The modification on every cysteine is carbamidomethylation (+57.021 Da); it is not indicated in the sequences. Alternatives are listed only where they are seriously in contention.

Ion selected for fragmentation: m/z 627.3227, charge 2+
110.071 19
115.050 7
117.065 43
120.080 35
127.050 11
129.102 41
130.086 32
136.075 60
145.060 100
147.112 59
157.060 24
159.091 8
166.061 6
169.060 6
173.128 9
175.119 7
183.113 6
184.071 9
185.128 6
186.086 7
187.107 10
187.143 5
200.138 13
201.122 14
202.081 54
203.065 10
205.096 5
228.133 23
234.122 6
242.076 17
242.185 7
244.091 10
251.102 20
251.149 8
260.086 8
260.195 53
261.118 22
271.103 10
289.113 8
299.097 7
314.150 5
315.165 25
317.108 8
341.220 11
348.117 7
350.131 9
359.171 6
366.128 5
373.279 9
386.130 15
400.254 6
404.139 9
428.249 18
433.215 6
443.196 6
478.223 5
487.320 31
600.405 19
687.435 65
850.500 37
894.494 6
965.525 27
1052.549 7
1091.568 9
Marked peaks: {"y1": 147.112, "y2": 260.195, "y3": 373.279, "y4": 487.320, "y5": 600.405, "y6": 687.435, "y7": 850.500, "y8": 965.525, "y9": 1052.549, "b2": 145.060, "b3": 202.081, "b4": 289.113, "b5": 404.139, "y1-H2O": 129.102, "y1-NH3": 130.086, "y2-H2O": 242.185, "y10-H2O": 1091.568, "b2-H2O": 127.050, "b3-H2O": 184.071, "b4-H2O": 271.103, "b5-H2O": 386.130, "a2": 117.065, "a4": 261.118, "int(GG)": 115.050, "int(SI-CO)": 173.128, "int(SI-H2O)": 183.113, "int(IN-CO)": 200.138, "int(SI)": 201.122, "int(SD)": 203.065, "int(IN)": 228.133, "int(GSD-H2O)": 242.076, "int(YS)": 251.102, "int(GSD)": 260.086, "int(SIN)": 315.165, "int(GGSD)": 317.108, "int(SDY-H2O)": 348.117, "int(SDY)": 366.128, "int(SINI)": 428.249, "int(YSIN)": 478.223, "imm Y": 136.075}
Putative peptide: SGGSDYSINILK
Estimated confidence: 0.99
Lower-ranked matches: nothing close
PTMs: none
Molecular formula: C54H88N14O20
Calculated monoisotopic mass: 1252.6299 Da
Explained intensity: 81%

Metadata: Cleavage enzyme: trypsin. Note that the instrument was Q Exactive. Charge deconvolution was applied to those fragments whose charge was readable.